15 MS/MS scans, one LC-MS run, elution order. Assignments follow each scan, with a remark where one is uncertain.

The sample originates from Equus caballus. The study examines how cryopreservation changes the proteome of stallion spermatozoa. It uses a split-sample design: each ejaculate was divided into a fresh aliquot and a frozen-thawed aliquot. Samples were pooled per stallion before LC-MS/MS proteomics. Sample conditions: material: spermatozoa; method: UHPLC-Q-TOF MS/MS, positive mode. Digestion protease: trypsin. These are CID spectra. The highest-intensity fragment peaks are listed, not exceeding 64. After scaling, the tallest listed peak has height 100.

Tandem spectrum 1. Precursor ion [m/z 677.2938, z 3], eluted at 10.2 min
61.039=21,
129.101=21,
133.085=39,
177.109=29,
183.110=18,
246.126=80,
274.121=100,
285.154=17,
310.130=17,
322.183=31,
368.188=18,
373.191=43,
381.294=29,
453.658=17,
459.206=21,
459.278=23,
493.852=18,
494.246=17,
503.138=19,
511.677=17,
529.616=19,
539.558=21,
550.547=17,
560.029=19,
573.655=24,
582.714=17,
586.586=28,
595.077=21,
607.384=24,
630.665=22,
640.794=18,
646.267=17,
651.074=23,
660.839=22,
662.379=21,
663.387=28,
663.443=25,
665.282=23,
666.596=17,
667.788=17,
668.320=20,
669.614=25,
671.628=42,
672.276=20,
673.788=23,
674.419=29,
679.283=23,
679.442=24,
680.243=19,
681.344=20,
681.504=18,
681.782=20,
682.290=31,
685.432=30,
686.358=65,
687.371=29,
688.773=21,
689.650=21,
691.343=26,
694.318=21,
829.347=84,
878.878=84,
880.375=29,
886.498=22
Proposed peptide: C(cam)LVTTEHHGEGDQDEFR
Probability: 90%
Annotated peaks: a_2 = 246.126, b_2 = 274.121, y_2 = 322.183, b_3 = 373.191, precursor-NH3³⁺ = 671.628, y_5 = 694.318, y_14²⁺ = 829.347, y_15²⁺ = 878.878

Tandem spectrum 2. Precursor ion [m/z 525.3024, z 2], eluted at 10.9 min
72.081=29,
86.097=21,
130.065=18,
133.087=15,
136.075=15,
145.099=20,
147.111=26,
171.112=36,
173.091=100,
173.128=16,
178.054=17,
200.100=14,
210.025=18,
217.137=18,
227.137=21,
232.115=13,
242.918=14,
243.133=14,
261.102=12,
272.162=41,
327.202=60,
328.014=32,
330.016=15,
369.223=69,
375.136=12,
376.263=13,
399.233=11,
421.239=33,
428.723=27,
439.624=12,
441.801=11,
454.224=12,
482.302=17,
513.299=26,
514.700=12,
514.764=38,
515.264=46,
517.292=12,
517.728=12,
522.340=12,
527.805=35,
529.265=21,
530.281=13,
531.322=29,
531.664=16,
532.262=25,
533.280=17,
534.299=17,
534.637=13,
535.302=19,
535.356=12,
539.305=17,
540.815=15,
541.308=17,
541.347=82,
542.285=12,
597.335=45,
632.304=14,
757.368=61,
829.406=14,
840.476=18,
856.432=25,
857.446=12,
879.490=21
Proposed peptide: GLTVFKQEK
Probability: 75%
Also possible: something else (25%)
Annotated peaks: Imm-V = 72.081, Imm-L/I = 86.097, y_1 = 147.111, b_2 = 171.112, b_3 = 272.162, y_7 = 879.490

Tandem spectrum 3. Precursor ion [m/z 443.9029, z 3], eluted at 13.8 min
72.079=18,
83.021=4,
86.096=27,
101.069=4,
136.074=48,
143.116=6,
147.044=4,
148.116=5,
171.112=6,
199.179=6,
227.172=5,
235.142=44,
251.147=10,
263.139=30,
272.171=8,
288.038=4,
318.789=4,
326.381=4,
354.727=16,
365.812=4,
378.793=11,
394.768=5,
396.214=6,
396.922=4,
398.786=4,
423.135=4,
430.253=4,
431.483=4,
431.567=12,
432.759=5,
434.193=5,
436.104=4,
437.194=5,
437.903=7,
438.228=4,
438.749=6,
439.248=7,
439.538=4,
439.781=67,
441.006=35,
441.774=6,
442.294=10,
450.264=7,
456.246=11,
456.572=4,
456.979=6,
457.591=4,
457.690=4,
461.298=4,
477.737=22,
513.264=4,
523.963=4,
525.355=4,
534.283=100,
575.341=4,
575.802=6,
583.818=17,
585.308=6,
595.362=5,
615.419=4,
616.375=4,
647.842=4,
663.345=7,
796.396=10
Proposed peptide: YVIYAYREPR
Probability: 75%
Also possible: something else (25%)
Annotated peaks: Imm-V = 72.079, Imm-L/I = 86.096, Imm-Y = 136.074, a_2 = 235.142, b_2 = 263.139, y_2 = 272.171, y_6²⁺ = 396.214, precursor-H2O³⁺ = 437.903, precursor-NH3³⁺ = 438.228, b_7-H2O²⁺ = 456.246, y_7²⁺ = 477.737, y_8²⁺ = 534.283, y_9²⁺ = 583.818

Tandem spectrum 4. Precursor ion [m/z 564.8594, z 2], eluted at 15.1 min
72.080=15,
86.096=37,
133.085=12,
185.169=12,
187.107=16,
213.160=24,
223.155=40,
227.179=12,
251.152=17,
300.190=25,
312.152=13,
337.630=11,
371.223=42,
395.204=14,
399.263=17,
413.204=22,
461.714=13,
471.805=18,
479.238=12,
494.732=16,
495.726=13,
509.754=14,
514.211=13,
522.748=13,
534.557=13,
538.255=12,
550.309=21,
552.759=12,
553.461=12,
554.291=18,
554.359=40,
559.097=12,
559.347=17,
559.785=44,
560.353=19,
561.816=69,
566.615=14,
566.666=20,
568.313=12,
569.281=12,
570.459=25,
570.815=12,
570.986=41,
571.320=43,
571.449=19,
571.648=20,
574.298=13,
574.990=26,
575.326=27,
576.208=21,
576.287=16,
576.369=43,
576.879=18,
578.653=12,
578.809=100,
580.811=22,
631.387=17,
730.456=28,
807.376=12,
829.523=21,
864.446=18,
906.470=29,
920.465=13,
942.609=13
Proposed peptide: SVLVVAGSLKR
Probability: 99%
Annotated peaks: Imm-V = 72.080, Imm-L/I = 86.096, b_2 = 187.107, b_3 = 300.190, b_4 = 399.263, y_9²⁺ = 471.805, y_5 = 560.353, y_6 = 631.387, y_7 = 730.456, y_8 = 829.523, y_9 = 942.609

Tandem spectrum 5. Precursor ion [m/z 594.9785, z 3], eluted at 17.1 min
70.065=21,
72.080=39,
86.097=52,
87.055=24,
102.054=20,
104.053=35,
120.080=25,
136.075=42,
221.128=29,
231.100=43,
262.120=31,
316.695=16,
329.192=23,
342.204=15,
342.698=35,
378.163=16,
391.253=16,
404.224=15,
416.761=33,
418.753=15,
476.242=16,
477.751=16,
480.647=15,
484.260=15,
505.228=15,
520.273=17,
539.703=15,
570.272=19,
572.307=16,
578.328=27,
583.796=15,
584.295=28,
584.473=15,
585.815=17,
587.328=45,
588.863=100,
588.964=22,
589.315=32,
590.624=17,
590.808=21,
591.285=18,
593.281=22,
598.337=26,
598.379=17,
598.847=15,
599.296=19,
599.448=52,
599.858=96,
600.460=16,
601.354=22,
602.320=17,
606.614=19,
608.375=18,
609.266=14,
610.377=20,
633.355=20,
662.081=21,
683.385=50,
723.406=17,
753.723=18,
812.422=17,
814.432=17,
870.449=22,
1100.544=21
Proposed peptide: unidentified

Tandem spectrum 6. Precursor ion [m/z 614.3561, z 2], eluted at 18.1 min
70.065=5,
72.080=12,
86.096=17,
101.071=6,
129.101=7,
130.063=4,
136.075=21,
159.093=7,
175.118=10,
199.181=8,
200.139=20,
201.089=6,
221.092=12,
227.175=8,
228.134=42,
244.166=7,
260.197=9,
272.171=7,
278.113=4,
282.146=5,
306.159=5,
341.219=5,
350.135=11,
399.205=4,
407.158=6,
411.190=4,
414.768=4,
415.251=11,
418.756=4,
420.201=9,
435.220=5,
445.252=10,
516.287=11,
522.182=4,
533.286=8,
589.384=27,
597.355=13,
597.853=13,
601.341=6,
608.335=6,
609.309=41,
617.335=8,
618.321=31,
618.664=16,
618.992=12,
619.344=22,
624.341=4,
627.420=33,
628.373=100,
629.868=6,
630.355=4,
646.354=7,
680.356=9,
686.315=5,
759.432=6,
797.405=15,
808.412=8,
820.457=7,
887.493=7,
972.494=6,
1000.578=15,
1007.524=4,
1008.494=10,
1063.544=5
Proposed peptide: VQLQLQTELR
Probability: 99%
Annotated peaks: Imm-V = 72.080, Imm-L/I = 86.096, Imm-Q = 101.071, y_1 = 175.118, a_2 = 200.139, b_2 = 228.134, b_3 = 341.219, y_5 = 646.354, y_6 = 759.432, y_7 = 887.493, y_8 = 1000.578

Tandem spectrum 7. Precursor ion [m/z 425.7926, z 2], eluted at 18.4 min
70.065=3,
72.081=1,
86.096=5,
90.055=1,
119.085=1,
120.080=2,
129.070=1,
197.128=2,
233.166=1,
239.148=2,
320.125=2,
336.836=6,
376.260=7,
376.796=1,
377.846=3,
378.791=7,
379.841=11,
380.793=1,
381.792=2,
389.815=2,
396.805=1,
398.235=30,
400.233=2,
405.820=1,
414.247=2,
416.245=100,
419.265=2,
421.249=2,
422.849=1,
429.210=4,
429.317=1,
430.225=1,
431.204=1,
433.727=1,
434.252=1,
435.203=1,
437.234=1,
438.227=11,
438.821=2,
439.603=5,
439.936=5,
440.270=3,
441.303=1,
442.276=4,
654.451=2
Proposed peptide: VPLIIAPK
Probability: 85%
Also possible: something else (15%)
Annotated peaks: Imm-P = 70.065, Imm-V = 72.081, Imm-L/I = 86.096, b_2 = 197.128, y_7²⁺ = 376.260, y_6 = 654.451

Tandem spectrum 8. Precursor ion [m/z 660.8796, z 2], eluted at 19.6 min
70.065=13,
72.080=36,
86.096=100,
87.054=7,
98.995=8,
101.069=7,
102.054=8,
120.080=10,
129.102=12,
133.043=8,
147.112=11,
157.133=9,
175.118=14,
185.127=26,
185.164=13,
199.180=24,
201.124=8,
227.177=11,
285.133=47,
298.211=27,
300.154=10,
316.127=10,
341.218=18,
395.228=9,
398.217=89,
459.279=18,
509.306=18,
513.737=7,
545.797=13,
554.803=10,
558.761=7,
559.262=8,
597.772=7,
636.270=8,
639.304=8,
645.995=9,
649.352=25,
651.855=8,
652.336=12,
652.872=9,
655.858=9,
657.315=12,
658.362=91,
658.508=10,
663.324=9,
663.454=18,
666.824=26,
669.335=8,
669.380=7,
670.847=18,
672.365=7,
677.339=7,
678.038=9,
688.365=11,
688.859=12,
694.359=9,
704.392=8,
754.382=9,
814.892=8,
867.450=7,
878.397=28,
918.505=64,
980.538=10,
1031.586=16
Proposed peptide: LVQLYETSLVR
Probability: 70%
Also possible: something else (30%)
Annotated peaks: Imm-V = 72.080, Imm-L/I = 86.096, Imm-E = 102.054, y_1 = 175.118, a_2 = 185.164, b_3 = 341.218, y_9-H2O²⁺ = 545.797, y_9²⁺ = 554.803, y_6 = 704.392, y_7 = 867.450, y_8 = 980.538

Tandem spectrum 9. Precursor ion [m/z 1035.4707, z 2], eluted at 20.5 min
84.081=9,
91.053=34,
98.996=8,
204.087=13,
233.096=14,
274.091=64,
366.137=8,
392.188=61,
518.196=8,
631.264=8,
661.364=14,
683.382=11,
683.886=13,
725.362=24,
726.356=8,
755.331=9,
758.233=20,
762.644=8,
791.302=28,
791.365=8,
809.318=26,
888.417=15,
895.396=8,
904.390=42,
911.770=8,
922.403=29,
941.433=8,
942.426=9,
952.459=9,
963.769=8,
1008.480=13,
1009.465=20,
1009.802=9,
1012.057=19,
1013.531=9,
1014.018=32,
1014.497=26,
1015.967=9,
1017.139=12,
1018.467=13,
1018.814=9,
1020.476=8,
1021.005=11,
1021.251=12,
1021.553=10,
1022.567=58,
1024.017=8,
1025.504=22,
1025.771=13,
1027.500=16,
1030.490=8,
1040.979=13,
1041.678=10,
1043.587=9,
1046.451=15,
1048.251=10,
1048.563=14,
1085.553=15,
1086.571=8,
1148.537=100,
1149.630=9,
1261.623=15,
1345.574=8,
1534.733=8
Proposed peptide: TMSSEC(cam)LLPYYTAQSYR
Probability: 90%
Annotated peaks: b_2 = 233.096, b_5-H2O = 518.196, y_6 = 725.362, b_7-H2O = 791.302, b_7 = 809.318, y_7 = 888.417, b_8-H2O = 904.390, b_8 = 922.403, y_9 = 1148.537, y_10 = 1261.623, b_11 = 1345.574, y_12 = 1534.733

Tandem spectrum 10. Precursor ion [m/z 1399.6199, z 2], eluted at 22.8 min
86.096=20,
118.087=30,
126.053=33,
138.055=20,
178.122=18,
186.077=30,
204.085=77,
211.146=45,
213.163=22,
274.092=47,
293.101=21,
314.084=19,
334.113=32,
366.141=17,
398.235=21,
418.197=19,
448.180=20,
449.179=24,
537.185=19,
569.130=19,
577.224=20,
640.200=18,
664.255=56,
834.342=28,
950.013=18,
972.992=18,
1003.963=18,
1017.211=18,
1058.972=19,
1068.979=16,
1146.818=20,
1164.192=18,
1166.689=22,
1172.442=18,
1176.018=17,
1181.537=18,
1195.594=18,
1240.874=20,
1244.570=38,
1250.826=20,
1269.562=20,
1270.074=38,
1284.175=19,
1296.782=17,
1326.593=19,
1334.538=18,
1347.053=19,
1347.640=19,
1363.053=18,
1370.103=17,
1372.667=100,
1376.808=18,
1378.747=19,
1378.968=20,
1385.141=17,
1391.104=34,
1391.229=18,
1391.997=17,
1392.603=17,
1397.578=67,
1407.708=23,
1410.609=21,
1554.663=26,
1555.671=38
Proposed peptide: DSTSLDQSPAEIPAHEEDVLSEWNE
Probability: 60%
Also possible: something else (40%)
Annotated peaks: Imm-L/I = 86.096, y_3 = 448.180, y_4 = 577.224, y_5 = 664.255, b_8 = 834.342, b_20-H2O²⁺ = 1058.972, b_22²⁺ = 1176.018, b_12 = 1244.570, precursor-NH3²⁺ = 1391.104, y_13 = 1554.663, y_13 13C = 1555.671

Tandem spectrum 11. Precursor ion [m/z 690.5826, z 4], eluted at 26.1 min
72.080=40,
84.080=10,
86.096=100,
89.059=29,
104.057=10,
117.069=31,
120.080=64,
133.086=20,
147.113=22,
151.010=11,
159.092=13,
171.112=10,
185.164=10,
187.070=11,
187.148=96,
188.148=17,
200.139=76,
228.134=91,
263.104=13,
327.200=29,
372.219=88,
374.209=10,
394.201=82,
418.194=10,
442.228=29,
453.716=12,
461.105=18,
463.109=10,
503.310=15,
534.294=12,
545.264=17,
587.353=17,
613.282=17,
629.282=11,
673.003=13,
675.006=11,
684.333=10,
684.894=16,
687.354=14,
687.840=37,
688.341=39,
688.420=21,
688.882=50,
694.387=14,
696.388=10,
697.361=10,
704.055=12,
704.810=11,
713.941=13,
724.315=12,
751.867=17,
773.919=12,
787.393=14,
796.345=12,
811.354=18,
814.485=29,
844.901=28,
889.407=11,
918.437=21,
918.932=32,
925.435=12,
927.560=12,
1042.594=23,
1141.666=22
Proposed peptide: GQHIC(cam)GASLFDAQWVISAAHC(cam)FQR
Probability: 90%
Annotated peaks: Imm-V = 72.080, Imm-L/I = 86.096, Imm-F = 120.080, Imm-W = 159.092, b_9-H2O²⁺ = 453.716, y_9²⁺ = 545.264, b_12²⁺ = 629.282, y_11²⁺ = 687.840, y_11²⁺ 13C = 688.341, b_7 = 724.315, y_12²⁺ = 751.867, y_13²⁺ = 787.393, b_8 = 811.354, y_14²⁺ = 844.901, y_7 = 889.407, y_15²⁺ = 918.437, y_15²⁺ 13C = 918.932

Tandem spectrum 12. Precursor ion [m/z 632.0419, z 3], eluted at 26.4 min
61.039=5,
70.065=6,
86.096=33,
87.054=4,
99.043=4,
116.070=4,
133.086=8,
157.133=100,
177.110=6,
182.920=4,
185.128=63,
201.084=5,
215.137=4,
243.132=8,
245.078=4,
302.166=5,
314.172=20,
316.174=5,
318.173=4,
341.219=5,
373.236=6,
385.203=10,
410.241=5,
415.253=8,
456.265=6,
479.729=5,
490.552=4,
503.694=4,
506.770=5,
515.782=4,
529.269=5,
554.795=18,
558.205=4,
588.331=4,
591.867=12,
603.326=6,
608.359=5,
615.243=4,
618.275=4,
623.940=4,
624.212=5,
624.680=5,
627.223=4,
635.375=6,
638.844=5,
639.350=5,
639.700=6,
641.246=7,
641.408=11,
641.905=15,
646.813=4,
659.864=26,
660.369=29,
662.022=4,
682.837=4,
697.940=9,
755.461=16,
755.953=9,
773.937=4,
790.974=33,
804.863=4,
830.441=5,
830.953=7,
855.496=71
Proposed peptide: ALEADLVLLTVSGPALRR
Probability: 90%
Annotated peaks: Imm-P = 70.065, Imm-L/I = 86.096, a_2 = 157.133, b_2 = 185.128, int EA = 201.084, int LT = 215.137, int LE = 243.132, b_3 = 314.172, b_4 = 385.203, y_11²⁺ = 591.867, y_17³⁺ = 608.359, y_12²⁺ = 641.408, y_12²⁺ 13C = 641.905, y_13²⁺ = 697.940, y_14²⁺ = 755.461, y_15²⁺ = 790.974, y_16²⁺ = 855.496

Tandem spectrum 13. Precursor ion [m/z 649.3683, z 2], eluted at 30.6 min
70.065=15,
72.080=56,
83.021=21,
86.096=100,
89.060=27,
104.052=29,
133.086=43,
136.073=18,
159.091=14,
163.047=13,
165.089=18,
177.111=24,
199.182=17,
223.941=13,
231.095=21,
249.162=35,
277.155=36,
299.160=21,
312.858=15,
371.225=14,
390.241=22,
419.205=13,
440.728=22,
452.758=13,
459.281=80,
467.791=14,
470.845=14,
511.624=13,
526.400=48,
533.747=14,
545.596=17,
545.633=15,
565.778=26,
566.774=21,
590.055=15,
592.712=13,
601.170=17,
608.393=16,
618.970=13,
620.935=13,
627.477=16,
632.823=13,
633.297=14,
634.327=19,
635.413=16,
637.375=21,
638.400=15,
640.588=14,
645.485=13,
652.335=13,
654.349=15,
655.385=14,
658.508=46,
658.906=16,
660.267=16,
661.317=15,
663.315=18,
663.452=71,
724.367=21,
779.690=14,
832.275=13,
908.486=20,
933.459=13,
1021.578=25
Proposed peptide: YLILAEMFGLK
Probability: 85%
Also possible: something else (15%)
Annotated peaks: Imm-L/I = 86.096, Imm-M = 104.052, Imm-Y = 136.073, a_2 = 249.162, b_2 = 277.155, b_3 = 390.241, y_6 = 724.367, y_8 = 908.486, y_9 = 1021.578

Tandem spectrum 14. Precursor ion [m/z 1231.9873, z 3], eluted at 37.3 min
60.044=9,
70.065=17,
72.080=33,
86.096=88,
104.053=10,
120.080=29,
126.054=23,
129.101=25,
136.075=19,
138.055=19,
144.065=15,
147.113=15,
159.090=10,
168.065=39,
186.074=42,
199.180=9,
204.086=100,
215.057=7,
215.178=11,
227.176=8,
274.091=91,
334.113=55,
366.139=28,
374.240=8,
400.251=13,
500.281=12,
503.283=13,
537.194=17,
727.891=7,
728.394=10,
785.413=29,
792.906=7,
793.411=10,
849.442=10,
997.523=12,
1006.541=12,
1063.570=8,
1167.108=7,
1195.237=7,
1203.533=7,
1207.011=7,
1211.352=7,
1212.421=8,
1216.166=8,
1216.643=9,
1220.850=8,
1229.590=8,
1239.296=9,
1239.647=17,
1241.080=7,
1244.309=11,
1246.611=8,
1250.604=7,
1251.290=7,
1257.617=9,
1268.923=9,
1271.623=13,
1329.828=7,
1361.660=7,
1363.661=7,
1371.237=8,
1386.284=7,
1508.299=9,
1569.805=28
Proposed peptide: LDLAGTHLTAFLAEMLLGSGLPLGQQDLDTVENIK
Probability: 60%
Also possible: something else (40%)
Annotated peaks: Imm-S = 60.044, Imm-P = 70.065, Imm-V = 72.080, Imm-L/I = 86.096, Imm-M = 104.053, Imm-F = 120.080, y_1-H2O = 129.101, y_1 = 147.113, y_3 = 374.240, y_4 = 503.283, y_13-H2O²⁺ = 727.891, y_13-H2O²⁺ 13C = 728.394, y_14²⁺ = 785.413, b_15²⁺ = 792.906, b_15²⁺ 13C = 793.411, b_16²⁺ = 849.442, b_20-H2O²⁺ = 997.523, b_20²⁺ = 1006.541, y_14 = 1569.805

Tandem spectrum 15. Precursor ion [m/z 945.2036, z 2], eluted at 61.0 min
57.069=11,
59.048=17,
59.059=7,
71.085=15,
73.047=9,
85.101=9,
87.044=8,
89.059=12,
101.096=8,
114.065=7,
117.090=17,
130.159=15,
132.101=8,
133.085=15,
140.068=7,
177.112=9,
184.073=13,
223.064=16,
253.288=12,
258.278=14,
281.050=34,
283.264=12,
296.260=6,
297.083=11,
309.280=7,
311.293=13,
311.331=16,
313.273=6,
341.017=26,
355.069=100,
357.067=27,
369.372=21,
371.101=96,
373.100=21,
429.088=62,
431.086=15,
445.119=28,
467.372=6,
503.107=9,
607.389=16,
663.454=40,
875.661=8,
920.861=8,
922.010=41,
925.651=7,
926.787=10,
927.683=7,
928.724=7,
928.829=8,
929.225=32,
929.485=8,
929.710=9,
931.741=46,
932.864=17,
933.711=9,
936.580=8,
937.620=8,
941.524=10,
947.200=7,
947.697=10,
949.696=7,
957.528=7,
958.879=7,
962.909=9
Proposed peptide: no peptide assigned